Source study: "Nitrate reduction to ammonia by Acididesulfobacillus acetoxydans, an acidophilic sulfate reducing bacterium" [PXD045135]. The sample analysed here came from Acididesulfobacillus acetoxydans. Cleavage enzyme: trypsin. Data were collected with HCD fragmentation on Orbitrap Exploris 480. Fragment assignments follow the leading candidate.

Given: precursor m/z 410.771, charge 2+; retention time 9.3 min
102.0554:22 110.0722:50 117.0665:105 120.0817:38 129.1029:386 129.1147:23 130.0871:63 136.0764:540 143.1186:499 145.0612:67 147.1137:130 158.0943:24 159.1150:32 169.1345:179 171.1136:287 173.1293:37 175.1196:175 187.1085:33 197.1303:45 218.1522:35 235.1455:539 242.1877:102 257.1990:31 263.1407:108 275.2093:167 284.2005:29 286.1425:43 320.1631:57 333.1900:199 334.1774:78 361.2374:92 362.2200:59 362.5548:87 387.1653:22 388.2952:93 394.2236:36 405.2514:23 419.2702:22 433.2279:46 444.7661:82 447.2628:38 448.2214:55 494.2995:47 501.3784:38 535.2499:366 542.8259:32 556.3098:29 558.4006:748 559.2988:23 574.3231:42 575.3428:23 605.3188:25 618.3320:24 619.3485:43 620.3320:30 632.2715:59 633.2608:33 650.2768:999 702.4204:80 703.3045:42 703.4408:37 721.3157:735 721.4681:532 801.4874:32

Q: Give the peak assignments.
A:
  147.1137 y1
  275.2093 y2
  388.2952 y3
  501.3784 y4
  558.4006 y5
  721.4681 y6
  361.2374 y6(2+)
  263.1407 b2
  320.1631 b3
  129.1029 y1-H2O
  130.0871 y1-NH3
  257.1990 y2-H2O
  235.1455 a2
  284.2005 internal GII
  334.1774 internal YGI
  447.2628 internal YGII
  136.0764 immonium Y

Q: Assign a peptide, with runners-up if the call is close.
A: VYGIIKK
Assignment confidence: 99%
Competing matches: -